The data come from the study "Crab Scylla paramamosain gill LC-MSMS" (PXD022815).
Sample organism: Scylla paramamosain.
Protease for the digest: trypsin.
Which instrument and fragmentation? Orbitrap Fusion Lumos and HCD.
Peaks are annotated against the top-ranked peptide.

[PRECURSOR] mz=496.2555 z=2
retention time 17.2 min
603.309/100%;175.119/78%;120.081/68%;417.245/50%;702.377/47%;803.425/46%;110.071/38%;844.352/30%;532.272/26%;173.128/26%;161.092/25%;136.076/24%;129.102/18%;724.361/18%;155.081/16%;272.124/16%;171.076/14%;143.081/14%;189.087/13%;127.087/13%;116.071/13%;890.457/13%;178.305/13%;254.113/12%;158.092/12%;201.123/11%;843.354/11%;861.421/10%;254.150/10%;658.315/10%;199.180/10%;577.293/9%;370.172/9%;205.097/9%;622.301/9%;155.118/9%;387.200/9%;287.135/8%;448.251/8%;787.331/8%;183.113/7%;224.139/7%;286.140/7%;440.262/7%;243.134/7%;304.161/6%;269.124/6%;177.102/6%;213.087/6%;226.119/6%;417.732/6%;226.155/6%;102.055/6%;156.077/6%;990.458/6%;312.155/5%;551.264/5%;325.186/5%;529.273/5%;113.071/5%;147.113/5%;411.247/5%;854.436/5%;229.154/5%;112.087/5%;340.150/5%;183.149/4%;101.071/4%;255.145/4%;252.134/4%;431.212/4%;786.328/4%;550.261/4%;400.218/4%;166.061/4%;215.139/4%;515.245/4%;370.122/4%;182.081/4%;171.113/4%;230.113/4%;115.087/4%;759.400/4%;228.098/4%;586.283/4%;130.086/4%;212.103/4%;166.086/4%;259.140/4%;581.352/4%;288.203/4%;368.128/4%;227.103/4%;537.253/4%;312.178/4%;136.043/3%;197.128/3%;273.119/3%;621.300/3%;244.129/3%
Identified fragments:
y1 +R 175.119
y2 +E 304.161
y3 +L 417.245
y4 +D 532.272
y5 +A 603.309
y6 +V 702.377
y7 +T 803.425
y8 +S 890.457
b2 +TS 189.087
y1-NH3 158.092
y2-NH3 287.135
y3-NH3 400.218
y4-NH3 515.245
y5-NH3 586.283
b2-H2O 171.076
b3-H2O 272.124
a2 161.092
VA internal 171.113
TV-CO internal 173.128
TV-H2O internal 183.113
TV internal 201.123
LE-CO internal 215.139
LE internal 243.134
VAD internal 286.140
imm E 102.055
imm R-NH3 112.087
Putative peptide: TSTVADLER
Certainty: confident
Calculated monoisotopic mass: 990.4982 Da
Bond coverage: 8 of 8
Observed mass: 990.496 Da
Cleavage: one end was not made by the enzyme